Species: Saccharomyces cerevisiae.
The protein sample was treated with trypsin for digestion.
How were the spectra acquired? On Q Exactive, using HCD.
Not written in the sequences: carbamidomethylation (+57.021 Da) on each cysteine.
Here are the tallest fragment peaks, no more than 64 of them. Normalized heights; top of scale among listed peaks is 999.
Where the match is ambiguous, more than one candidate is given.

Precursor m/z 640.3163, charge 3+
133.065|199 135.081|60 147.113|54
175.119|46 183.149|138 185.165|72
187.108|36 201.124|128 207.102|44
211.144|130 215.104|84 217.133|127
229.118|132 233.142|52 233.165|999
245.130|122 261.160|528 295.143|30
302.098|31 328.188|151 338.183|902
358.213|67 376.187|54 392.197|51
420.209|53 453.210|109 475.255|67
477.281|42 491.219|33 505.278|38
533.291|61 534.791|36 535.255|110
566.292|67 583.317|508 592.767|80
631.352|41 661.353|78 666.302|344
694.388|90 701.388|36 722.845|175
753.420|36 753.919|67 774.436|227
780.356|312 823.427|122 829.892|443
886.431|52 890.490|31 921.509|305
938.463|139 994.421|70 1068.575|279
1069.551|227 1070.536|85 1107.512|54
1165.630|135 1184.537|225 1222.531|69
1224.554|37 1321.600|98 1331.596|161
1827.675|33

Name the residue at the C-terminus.
Arginine (R).

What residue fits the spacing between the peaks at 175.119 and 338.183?
Delta = 163.064; match: tyrosine (Y) (residue mass 163.063).

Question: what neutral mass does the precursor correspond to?
M = (m/z − 1.00728) × 3 = 1917.927 Da.

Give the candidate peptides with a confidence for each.
FLVDIFDMDEKIDYR (0.99)

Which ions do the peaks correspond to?
175.119 (y1) | 338.183 (y2) | 453.210 (y3) | 566.292 (y4) | 694.388 (y5) | 823.427 (y6) | 938.463 (y7) | 535.255 (y8^2) | 1184.537 (y9) | 592.767 (y9^2) | 1331.596 (y10) | 666.302 (y10^2) | 722.845 (y11^2) | 780.356 (y12^2) | 829.892 (y13^2) | 886.431 (y14^2) | 261.160 (b2) | 475.255 (b4) | 233.165 (a2) | 187.108 (internal VD-28) | 201.124 (internal DI-28) | 215.104 (internal VD) | 229.118 (internal DI) | 328.188 (internal LVD) | 376.187 (internal DIF)
Apparently also in the isolation window: LPFFLQLSGEK/2 at m/z 639.86, with 147.113 (y1) | 211.144 (b2) | 358.213 (b3) | 420.209 (y4) | 505.278 (b4) | 533.291 (y5) | 661.353 (y6) | 774.436 (y7) | 921.509 (y8) | 1068.575 (y9) | 1165.630 (y10)